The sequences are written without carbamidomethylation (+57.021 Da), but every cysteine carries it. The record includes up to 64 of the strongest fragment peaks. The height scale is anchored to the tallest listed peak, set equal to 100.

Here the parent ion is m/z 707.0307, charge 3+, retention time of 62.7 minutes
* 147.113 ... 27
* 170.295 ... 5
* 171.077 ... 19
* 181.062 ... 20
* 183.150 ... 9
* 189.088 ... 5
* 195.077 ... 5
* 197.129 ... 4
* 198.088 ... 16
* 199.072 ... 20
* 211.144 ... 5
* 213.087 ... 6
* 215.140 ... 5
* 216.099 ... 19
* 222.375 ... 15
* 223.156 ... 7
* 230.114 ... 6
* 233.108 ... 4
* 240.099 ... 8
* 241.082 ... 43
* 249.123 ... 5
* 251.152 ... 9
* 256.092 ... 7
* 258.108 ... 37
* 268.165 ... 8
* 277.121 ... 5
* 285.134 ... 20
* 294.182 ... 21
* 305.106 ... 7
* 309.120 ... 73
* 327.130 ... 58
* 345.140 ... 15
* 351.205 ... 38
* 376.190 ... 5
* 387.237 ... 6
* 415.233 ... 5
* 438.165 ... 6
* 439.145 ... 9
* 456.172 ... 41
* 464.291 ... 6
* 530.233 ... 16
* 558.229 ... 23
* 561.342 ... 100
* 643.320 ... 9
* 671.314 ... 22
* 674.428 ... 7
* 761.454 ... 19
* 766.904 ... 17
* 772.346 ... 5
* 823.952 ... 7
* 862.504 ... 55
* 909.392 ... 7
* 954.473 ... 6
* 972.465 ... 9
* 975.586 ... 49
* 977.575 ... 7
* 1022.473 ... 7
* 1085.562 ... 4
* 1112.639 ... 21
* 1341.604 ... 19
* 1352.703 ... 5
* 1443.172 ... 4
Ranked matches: {"ESQEIGSEFHLTSLPLGFK": "98%"}
Chemical formula: C96H147N23O31
Precursor mass error: +3.3 ppm
Share of listed intensity explained: 68%
Bonds covered: 12 of 18
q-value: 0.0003
Protein: Uncharacterized protein (SMACR_05570, A0A8S8ZFM4)
Protein positions: 31-49
Observed mass: 2118.070 Da
Residues whose order the peaks leave open: E1-Q3, E4-I5, G6-F9
Fragment matches: 561.342: y5, 327.130: b3-18, 862.504: y8, 975.586: y9, 456.172: b4-18, 351.205: y3, 258.108: int QE, 147.113: y1, 671.314: b12-17^2, 1112.639: y10, 294.182: y2, 285.134: int FH, 199.072: b2-18, 216.099: int SQ, 761.454: y7, 1341.604: b12-17, 766.904: y14^2, 198.088: int SQ-18, 345.140: b3, 251.152: int HL, 183.150: int LP-28, 268.165: int PLG, 240.099: int QE-18, 223.156: int HL-28, 674.428: y6, 230.114: int QE-28, 464.291: y4, 189.088: a2, 215.140: int LT, 211.144: int LP, 277.121: int EF, 249.123: int EF-28, 415.233: int PLGF, 197.129: int LT-18

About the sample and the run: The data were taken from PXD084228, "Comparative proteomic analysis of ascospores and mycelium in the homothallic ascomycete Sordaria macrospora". The biological source of the sample is Sordaria macrospora. Protein digestion was performed with trypsin. The measurements used Q Exactive HF as the mass spectrometer and HCD for fragmentation.